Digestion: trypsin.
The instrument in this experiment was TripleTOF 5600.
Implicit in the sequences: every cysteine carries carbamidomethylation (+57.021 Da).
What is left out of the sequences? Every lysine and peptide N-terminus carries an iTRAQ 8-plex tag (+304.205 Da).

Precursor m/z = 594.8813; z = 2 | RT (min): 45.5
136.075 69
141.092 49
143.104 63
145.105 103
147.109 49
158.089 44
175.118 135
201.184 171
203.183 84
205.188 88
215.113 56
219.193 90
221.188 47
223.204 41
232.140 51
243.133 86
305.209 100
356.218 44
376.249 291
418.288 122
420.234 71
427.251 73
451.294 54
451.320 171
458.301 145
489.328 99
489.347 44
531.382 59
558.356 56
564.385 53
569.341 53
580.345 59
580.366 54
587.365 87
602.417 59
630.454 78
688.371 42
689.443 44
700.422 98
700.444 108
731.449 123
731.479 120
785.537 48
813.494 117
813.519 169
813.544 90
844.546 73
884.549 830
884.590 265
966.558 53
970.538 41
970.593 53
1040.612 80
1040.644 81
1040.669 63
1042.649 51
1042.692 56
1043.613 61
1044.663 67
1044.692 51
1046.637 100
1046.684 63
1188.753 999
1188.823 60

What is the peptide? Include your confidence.
1. ALLEILGR, 90%
2. ALLEIIGR, 10%

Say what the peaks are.
m/z 175.118: y1
m/z 215.113: y2-NH3
m/z 232.140: y2
m/z 305.209: intact tag
m/z 376.249: b1
m/z 458.301: y4
m/z 489.328: b2
m/z 569.341: y5-H2O
m/z 602.417: b3
m/z 700.444: y6
m/z 731.449: b4
m/z 813.519: y7
m/z 844.546: b5
m/z 1188.753: precursor

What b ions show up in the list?
b1, b2, b3, b4 and b5.